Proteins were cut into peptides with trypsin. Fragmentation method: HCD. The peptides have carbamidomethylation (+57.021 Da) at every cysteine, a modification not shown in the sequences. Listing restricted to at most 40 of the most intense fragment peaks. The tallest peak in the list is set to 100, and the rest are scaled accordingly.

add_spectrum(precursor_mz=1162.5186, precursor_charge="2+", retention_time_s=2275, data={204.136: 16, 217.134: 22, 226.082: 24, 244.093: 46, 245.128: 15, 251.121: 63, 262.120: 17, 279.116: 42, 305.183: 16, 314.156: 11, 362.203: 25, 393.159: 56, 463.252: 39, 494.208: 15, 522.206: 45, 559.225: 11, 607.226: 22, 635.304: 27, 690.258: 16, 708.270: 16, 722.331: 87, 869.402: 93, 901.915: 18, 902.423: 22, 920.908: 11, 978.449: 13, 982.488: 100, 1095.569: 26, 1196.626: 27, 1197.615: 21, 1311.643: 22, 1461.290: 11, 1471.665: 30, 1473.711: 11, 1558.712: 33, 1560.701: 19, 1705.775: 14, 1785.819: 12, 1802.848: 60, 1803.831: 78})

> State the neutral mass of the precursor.
Neutral mass: 2323.023 Da; formula: (m/z − 1.00728) × 2.

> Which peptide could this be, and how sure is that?
#1 MFNEPFSCDTILFSGDTGTGK (99%)

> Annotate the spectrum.
982.488 (y10); 869.402 (y9); 722.331 (y8); 251.121 (a2); 1802.848 (y17); 393.159 (b3); 244.093 (internal-NE); 522.206 (b4); 279.116 (b2); 463.252 (y5); 1558.712 (y15); 1471.665 (y14); 635.304 (y7); 1196.626 (y12); 1095.569 (y11); 362.203 (y4); 226.082 (internal-NE-H2O); 902.423 (y17 2+ iso1); 217.134 (internal-PF-CO); 1311.643 (y13); 901.915 (y17 2+); 262.120 (internal-FN); 708.270 (internal-PFSCDT); 305.183 (y3); 204.136 (y2); 245.128 (internal-PF); 494.208 (a4); 1705.775 (y16); 1785.819 (y17-NH3)

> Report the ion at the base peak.
Peak m/z 982.488 -> y10: the last 10 residues (LFSGDTGTGK), charge 1+.

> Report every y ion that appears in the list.
y2, y3, y4, y5, y7, y8, y9, y10, y11, y12, y13, y14, y15, y16 and y17.

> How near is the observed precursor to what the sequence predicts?
+3.9 ppm, based on a calculated m/z of 1162.5141.

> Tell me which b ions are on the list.
b2, b3 and b4.